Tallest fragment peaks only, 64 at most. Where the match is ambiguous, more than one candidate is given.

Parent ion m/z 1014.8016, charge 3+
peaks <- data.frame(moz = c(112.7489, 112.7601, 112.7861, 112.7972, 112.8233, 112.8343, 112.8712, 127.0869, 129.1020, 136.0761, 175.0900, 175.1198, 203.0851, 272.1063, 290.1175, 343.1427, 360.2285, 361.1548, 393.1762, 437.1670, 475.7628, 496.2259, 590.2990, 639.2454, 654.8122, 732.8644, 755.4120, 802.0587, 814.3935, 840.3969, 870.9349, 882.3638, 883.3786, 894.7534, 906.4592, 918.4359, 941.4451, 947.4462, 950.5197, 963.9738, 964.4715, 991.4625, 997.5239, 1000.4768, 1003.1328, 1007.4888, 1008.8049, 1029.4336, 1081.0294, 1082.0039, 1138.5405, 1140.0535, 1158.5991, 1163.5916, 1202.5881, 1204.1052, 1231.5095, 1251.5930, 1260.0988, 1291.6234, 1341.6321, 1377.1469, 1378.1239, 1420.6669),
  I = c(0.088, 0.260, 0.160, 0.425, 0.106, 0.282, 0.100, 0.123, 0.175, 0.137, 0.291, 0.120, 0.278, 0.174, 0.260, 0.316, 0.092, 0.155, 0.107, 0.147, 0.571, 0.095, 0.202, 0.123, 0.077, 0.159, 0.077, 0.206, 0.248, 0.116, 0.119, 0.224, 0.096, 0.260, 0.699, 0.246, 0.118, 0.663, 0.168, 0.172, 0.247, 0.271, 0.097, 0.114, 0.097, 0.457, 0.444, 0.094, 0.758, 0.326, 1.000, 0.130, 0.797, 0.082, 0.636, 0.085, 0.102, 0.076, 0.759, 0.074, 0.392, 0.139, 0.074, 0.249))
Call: AMSAYDKDFSDAIYGVENDGRYVTQAR
Certainty: very strong
Modified residues: none; Precursor error: +0.1 ppm; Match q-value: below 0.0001; Measured neutral mass: 3041.383 Da; Stretches of unproven order: A1-M2, G15-V16, N18-D19, G20-A26
What each peak is:
136.08: immonium Y
175.09: a2
175.12: y1
203.09: b2
272.11: b3-H2O
290.12: b3
343.14: b4-H2O
361.15: b4
437.17: int. SAYD
475.76: y8 2+
590.30: y10 2+
639.25: b6
654.81: y11 2+
732.86: y13 2+
814.39: y14 2+
870.93: y15 2+
882.36: b8
906.46: y16 2+
918.44: y24 3+
947.45: y25 3+
950.52: y8
963.97: y17 2+
964.47: y17 2+ isotope
1007.49: y18 2+
1008.80: prec-H2O 3+
1029.43: b9
1081.03: y19 2+
1138.54: y20 2+
1202.59: y21 2+
1231.51: b11
1251.59: y22-NH3 2+
1260.10: y22 2+
1341.63: y23 2+
1377.15: y24 2+
1420.67: y25 2+

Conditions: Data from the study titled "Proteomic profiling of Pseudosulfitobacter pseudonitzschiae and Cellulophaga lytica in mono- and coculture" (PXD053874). Species listed for the study: Cellulophaga lytica and Pseudosulfitobacter pseudonitzschiae. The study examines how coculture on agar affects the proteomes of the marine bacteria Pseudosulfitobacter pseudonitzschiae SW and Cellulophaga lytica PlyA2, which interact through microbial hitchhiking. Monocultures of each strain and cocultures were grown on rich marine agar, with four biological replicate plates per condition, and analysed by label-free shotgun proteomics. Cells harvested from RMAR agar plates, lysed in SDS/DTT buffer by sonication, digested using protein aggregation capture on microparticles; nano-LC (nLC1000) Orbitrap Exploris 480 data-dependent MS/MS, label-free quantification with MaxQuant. Digest: trypsin. Note that the data were acquired on Orbitrap Exploris 480 with HCD fragmentation.